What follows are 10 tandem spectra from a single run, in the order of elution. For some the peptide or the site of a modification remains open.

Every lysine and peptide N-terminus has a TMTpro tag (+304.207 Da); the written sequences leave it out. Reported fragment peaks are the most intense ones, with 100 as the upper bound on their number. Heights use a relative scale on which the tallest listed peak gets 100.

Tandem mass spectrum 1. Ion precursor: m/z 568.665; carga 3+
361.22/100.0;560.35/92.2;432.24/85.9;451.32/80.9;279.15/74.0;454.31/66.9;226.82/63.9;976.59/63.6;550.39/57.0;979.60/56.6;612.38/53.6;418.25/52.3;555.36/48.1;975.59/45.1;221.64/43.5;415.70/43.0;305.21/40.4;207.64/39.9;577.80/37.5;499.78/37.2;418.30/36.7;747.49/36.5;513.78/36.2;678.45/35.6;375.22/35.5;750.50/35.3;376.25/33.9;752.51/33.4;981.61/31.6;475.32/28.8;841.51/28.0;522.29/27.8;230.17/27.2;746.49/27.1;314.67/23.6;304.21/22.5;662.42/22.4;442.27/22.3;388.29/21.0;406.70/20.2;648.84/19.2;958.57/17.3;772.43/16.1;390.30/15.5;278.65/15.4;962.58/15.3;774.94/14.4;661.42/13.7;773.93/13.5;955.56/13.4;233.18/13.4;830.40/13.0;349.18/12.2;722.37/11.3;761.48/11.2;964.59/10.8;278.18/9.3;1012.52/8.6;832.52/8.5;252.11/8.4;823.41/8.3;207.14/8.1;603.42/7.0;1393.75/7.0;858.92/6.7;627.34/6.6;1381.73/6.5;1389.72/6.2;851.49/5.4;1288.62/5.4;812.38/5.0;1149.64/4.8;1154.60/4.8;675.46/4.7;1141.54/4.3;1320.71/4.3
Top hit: LHGHNYQVK
Posterior probability: 0.99
Elemental formula: C65[13C]14H124N18[15N]4O19
Backbone bonds with an ion: 8 of 8
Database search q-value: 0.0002
Order taken from the database: none
Labelled peaks: 451.32 is y1; 550.39 is y2; 678.45 is y3; 841.51 is y4; 955.56 is y5; 1149.64 is y7; 418.30 is b1; 555.36 is b2; 278.18 is b2 2+; 612.38 is b3; 375.22 is b4 2+; 432.24 is b5 2+; 513.78 is b6 2+; 1154.60 is b7; 577.80 is b7 2+; 627.34 is b8 2+; 661.42 is y3-NH3; 390.30 is a1; 305.21 is intact tag

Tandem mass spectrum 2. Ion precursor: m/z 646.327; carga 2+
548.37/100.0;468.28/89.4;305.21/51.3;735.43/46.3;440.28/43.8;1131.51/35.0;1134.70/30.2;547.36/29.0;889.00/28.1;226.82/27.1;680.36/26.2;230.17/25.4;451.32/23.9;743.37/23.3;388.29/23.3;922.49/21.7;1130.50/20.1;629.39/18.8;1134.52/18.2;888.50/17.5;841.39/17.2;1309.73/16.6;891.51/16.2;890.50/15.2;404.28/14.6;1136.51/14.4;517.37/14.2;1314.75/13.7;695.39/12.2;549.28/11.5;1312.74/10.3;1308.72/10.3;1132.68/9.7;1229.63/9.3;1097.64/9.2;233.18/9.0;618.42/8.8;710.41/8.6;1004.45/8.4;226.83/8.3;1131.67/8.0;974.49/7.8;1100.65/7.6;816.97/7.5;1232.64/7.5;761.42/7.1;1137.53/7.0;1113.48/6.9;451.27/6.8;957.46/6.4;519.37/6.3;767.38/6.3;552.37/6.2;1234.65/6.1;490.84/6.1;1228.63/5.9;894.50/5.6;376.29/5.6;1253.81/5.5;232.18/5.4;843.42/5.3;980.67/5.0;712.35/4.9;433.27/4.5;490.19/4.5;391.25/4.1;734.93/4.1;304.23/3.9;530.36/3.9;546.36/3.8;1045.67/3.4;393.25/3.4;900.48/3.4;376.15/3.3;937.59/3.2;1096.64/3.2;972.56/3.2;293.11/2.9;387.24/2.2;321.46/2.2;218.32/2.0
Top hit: EDYEYIR
Posterior probability: 0.85
Elemental formula: C52[13C]7H87N11[15N]2O19
Backbone bonds with an ion: 4 of 6
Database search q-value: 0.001
Order taken from the database: E1-D2, I6-R7
Labelled peaks: 451.27 is y3; 743.37 is y5; 549.28 is b2; 712.35 is b3; 841.39 is b4; 1004.45 is b5; 305.21 is intact tag

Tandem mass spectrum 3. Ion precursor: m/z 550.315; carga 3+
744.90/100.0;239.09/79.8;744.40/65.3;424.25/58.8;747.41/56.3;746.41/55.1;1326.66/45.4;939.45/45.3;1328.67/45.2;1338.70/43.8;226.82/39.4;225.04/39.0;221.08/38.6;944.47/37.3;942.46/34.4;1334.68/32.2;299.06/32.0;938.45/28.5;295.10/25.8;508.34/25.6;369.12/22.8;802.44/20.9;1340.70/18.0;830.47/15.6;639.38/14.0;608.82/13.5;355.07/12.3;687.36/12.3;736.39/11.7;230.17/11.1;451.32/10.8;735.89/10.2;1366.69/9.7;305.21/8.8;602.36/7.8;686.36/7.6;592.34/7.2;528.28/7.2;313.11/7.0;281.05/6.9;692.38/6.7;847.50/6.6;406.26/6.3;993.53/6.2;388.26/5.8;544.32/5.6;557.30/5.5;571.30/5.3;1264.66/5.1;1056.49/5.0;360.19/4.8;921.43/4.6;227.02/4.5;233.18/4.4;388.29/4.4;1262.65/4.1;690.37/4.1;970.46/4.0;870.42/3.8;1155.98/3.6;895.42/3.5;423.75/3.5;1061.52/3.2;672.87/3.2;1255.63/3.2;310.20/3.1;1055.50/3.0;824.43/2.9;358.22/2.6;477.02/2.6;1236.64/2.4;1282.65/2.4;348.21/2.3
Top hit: TGRLDYMGK
Posterior probability: 0.90
Elemental formula: C60[13C]14H123N15[15N]4O20S
Backbone bonds with an ion: 6 of 8
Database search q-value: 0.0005
Order taken from the database: G2-R3, L4-D5
Labelled peaks: 451.32 is y1; 508.34 is y2; 639.38 is y3; 802.44 is y4; 406.26 is b1; 310.20 is b3 2+; 847.50 is b5; 424.25 is b5 2+; 571.30 is b7 2+; 602.36 is b3-NH3; 358.22 is b4-NH3 2+; 830.47 is b5-NH3; 993.53 is b6-NH3; 544.32 is prec-H2O 3+; 305.21 is intact tag

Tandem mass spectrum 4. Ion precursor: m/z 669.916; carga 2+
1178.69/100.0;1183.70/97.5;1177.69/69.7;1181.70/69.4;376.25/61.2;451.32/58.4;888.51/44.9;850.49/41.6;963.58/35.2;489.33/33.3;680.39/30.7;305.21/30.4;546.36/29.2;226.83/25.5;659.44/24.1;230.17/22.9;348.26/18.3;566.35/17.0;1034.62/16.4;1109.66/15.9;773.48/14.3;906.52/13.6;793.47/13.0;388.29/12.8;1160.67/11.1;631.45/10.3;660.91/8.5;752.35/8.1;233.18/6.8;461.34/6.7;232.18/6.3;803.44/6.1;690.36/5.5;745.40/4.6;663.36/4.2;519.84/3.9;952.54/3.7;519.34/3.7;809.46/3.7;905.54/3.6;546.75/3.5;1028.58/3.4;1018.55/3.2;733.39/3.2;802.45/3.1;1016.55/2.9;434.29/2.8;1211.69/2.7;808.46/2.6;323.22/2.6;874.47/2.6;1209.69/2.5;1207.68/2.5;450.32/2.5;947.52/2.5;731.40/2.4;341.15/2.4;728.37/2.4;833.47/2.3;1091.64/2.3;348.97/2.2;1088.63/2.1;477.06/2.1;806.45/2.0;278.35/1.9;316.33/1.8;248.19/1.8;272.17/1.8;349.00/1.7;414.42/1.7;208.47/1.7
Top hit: ALGLNDK
Posterior probability: 0.99
Elemental formula: C47[13C]14H105N11[15N]4O17
Backbone bonds with an ion: 6 of 6
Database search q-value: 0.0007
Order taken from the database: none
Labelled peaks: 451.32 is y1; 566.35 is y2; 680.39 is y3; 793.47 is y4; 850.49 is y5; 963.58 is y6; 376.25 is b1; 489.33 is b2; 546.36 is b3; 659.44 is b4; 773.48 is b5; 888.51 is b6; 434.29 is y1-NH3; 663.36 is y3-NH3; 833.47 is y5-NH3; 348.26 is a1; 461.34 is a2; 631.45 is a4; 660.91 is prec-H2O 2+; 305.21 is intact tag

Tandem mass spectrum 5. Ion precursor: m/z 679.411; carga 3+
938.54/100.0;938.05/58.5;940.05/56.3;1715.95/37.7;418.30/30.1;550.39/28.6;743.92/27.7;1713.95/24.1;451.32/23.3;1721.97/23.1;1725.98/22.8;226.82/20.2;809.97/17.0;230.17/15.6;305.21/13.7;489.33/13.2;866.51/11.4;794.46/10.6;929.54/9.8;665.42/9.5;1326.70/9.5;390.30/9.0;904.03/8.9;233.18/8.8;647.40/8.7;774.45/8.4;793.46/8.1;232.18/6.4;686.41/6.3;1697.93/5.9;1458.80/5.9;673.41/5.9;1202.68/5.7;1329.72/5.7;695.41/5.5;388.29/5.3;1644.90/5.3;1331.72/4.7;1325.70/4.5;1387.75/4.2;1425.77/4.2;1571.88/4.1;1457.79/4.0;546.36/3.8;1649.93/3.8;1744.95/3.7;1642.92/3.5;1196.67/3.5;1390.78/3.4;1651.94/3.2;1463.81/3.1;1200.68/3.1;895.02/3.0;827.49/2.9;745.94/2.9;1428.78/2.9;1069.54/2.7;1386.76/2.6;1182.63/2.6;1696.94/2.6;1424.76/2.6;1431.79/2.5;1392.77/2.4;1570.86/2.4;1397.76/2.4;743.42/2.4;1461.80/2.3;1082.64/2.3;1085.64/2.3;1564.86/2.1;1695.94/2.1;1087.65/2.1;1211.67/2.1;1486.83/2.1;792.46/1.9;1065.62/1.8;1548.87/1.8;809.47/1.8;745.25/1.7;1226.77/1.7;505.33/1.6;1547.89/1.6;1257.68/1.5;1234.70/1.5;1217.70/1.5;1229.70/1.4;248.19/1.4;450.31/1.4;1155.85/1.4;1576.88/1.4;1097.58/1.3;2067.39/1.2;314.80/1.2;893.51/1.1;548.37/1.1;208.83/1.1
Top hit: LAGTYKEDVK
Posterior probability: 0.99
Elemental formula: C74[13C]21H157N15[15N]6O26
Backbone bonds with an ion: 9 of 9
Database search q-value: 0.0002
Order taken from the database: none
Labelled peaks: 451.32 is y1; 550.39 is y2; 665.42 is y3; 794.46 is y4; 1226.77 is y5; 695.41 is y6 2+; 745.94 is y7 2+; 1547.89 is y8; 774.45 is y8 2+; 809.97 is y9 2+; 418.30 is b1; 489.33 is b2; 546.36 is b3; 647.40 is b4; 686.41 is b7 2+; 1486.83 is b8; 743.92 is b8 2+; 793.46 is b9 2+; 792.46 is b5-H2O; 390.30 is a1; 673.41 is prec-H2O 3+; 305.21 is intact tag

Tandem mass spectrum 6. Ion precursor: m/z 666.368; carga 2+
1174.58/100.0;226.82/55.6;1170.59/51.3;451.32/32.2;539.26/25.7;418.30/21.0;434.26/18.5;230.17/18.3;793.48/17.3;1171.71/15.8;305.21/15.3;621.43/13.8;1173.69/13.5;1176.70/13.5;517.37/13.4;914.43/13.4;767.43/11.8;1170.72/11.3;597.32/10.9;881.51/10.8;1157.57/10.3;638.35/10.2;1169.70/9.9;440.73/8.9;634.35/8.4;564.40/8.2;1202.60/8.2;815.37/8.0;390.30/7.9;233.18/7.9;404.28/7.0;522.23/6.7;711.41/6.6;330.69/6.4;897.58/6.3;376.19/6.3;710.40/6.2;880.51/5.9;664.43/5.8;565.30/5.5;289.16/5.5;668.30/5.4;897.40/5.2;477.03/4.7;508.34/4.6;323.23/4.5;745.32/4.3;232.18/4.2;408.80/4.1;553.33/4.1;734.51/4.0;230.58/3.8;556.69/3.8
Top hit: IVFEYSNR
Posterior probability: 0.99
Elemental formula: C55[13C]7H95N13[15N]2O17
Backbone bonds with an ion: 6 of 7
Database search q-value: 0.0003
Order taken from the database: N7-R8
Labelled peaks: 289.16 is y2; 376.19 is y3; 539.26 is y4; 668.30 is y5; 815.37 is y6; 914.43 is y7; 418.30 is b1; 517.37 is b2; 664.43 is b3; 793.48 is b4; 522.23 is y4-NH3; 897.40 is y7-NH3; 390.30 is a1; 305.21 is intact tag

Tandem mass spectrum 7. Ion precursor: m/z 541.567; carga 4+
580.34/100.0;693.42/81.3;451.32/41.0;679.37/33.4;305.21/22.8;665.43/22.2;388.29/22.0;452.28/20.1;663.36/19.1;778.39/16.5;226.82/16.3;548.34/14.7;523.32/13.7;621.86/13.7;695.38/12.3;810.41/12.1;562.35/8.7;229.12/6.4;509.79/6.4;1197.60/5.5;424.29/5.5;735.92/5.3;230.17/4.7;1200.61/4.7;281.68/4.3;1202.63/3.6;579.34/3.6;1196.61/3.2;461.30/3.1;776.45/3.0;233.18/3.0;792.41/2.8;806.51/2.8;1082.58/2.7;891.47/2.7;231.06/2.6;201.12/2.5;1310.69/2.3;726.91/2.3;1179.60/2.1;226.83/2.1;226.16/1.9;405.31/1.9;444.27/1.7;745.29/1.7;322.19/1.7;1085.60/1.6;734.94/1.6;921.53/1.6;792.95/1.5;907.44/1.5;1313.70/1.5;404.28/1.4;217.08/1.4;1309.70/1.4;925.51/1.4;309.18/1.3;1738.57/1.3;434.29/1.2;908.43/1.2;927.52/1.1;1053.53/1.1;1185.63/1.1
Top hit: FAGLIDKDDEK
Posterior probability: 0.99
Elemental formula: C79[13C]21H162N16[15N]6O29
Backbone bonds with an ion: 9 of 10
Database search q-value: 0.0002
Order taken from the database: D9-E10
Labelled peaks: 451.32 is y1; 226.16 is y1 2+; 695.38 is y3; 810.41 is y4; 621.86 is y5 2+; 679.37 is y6 2+; 735.92 is y7 2+; 452.28 is b1; 523.32 is b2; 580.34 is b3; 693.42 is b4; 806.51 is b5; 921.53 is b6; 734.94 is b8 2+; 434.29 is y1-NH3; 562.35 is y2-H2O; 281.68 is y2-H2O 2+; 792.41 is y4-H2O; 726.91 is y7-H2O 2+; 424.29 is a1; 665.43 is a4; 201.12 is internal-ID-CO; 229.12 is internal-ID; 231.06 is internal-DD; 548.34 is internal-DK; 663.36 is internal-DKD; 776.45 is internal-IDKD; 778.39 is internal-DKDD; 305.21 is intact tag

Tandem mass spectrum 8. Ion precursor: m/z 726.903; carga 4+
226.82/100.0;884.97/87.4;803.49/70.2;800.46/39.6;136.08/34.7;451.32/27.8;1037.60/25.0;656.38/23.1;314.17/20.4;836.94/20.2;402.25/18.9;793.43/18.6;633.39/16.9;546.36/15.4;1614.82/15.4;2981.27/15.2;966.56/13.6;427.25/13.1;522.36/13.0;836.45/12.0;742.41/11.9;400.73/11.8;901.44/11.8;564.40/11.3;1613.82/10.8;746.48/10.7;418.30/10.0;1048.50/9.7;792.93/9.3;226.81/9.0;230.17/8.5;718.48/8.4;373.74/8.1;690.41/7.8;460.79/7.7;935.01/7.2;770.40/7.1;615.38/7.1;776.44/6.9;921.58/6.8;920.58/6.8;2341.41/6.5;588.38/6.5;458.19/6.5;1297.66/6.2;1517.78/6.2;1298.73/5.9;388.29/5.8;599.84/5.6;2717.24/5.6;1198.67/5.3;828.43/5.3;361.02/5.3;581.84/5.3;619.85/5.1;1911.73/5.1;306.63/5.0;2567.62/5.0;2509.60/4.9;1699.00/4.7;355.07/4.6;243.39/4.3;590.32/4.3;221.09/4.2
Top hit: LQSLGYAVPSTGDIYDAELKR
Posterior probability: 0.99
Elemental formula: C118[13C]14H212N28[15N]4O40
Backbone bonds with an ion: 14 of 20
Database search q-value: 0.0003
Order taken from the database: G12-D13, Y15-D16, A17-R21
Labelled peaks: 920.58 is y5; 460.79 is y5 2+; 1198.67 is y7; 599.84 is y7 2+; 656.38 is y8 2+; 742.41 is y10 2+; 792.93 is y11 2+; 836.45 is y12 2+; 884.97 is y13 2+; 590.32 is y13 3+; 418.30 is b1; 546.36 is b2; 633.39 is b3; 746.48 is b4; 803.49 is b5; 966.56 is b6; 1037.60 is b7; 615.38 is b3-H2O; 718.48 is a4; 221.09 is internal-GY; 314.17 is internal-AEL; 458.19 is internal-PSTGD; 136.08 is imm(Y); 836.94 is y12 2+ 13C; 921.58 is y5 13C

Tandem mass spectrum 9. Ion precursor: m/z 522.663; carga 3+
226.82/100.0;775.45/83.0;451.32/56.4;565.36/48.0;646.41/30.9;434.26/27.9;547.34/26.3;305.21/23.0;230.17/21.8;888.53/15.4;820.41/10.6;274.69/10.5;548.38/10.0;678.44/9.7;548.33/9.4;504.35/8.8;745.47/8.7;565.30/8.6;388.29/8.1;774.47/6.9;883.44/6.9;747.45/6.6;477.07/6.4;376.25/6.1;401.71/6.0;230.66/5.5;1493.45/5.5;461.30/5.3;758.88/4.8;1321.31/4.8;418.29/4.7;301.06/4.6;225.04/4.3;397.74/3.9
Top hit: ELVELLNK
Posterior probability: 0.70
Competing matches: ELVEILNK, probability 0.30
Mass alone cannot separate the I and L versions.
Labelled peaks for the leading candidate: 451.32 is y1; 565.36 is y2; 678.44 is y3; 434.26 is b1; 547.34 is b2; 646.41 is b3; 775.45 is b4; 888.53 is b5; 548.33 is y2-NH3; 747.45 is a4; 305.21 is intact tag

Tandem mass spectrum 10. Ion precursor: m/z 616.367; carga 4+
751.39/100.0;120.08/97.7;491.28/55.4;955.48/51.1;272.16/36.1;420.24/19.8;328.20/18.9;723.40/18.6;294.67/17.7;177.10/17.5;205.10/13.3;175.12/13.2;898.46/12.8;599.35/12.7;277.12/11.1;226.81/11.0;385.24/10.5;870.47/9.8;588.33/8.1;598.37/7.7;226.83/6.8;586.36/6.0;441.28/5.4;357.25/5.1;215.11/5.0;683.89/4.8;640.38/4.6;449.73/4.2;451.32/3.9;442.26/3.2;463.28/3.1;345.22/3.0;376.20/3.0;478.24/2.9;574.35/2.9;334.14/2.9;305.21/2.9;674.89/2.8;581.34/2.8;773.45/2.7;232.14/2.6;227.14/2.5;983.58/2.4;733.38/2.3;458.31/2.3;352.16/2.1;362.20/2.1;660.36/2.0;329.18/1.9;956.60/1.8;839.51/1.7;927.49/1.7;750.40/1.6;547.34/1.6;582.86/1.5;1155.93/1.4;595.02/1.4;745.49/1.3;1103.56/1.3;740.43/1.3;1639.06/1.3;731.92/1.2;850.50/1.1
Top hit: GKGELADSLPLIEIGSVR
Posterior probability: 0.90
Elemental formula: C97[13C]14H190N24[15N]4O33
Backbone bonds with an ion: 8 of 17
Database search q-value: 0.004
Order taken from the database: G1-L5, P10-L11, E13-V17
Labelled peaks: 175.12 is y1; 660.36 is y6; 773.45 is y7; 983.58 is y9; 547.34 is b5 2+; 582.86 is b6 2+; 640.38 is b7 2+; 683.89 is b8 2+; 740.43 is b9 2+; 574.35 is b6-NH3 2+; 674.89 is b8-H2O 2+; 731.92 is b9-NH3 2+; 305.21 is intact tag

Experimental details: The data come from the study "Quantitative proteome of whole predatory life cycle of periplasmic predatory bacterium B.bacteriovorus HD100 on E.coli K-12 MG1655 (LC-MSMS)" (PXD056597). The origin of the sample is Bdellovibrio bacteriovorus HD100. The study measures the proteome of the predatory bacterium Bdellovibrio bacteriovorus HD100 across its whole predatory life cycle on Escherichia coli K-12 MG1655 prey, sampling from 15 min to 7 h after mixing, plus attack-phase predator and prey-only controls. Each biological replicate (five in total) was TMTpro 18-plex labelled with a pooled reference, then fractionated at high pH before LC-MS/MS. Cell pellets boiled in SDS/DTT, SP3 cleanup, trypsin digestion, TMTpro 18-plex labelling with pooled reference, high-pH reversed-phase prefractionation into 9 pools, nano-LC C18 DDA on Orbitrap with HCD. Recorded for this sample: strain: HD100 and K-12 MG1655; material: cell pellet; genotype: wild type; medium: Ca/HEPES buffer. Proteins were subjected to digestion with trypsin. Run on Orbitrap Fusion Lumos.